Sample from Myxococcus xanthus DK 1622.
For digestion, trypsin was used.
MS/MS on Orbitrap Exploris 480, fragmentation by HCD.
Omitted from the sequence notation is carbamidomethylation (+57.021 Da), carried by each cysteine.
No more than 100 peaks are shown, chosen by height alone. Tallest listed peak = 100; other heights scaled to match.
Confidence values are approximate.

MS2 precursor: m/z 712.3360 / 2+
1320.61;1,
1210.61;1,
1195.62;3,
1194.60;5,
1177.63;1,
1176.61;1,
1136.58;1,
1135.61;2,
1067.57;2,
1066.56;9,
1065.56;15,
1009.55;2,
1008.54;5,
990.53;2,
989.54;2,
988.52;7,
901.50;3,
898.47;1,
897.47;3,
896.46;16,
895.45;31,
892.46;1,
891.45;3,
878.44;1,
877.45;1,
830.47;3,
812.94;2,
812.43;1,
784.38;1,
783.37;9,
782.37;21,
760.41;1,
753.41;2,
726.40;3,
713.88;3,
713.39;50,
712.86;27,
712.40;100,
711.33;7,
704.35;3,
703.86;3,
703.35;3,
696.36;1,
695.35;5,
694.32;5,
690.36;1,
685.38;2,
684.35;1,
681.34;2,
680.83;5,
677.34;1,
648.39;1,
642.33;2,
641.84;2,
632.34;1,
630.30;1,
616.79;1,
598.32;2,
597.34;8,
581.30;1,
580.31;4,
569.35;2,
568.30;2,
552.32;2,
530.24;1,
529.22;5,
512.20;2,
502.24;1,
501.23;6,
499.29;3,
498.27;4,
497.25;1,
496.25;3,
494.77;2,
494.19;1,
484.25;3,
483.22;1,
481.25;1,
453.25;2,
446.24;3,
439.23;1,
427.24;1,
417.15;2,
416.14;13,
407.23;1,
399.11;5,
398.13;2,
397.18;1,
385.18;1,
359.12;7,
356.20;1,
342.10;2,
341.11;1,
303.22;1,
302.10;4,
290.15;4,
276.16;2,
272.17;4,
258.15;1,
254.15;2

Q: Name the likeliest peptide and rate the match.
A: NDEGIIANTGYEK (99%)

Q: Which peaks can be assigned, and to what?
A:
y2	276.16
y7	782.37
y8	895.45
y9	1008.54
y10	1065.56
y11	1194.60
b3	359.12
b4	416.14
b5	529.22
y2-H2O	258.15
y9-H2O	990.53
b3-H2O	341.11
b3-NH3	342.10
b4-H2O	398.13
b4-NH3	399.11
b5-NH3	512.20
int. DEG	302.10
y7 iso1	783.37
y8 iso1	896.46
y10 iso1	1066.56
y10 iso2	1067.57
y11 iso1	1195.62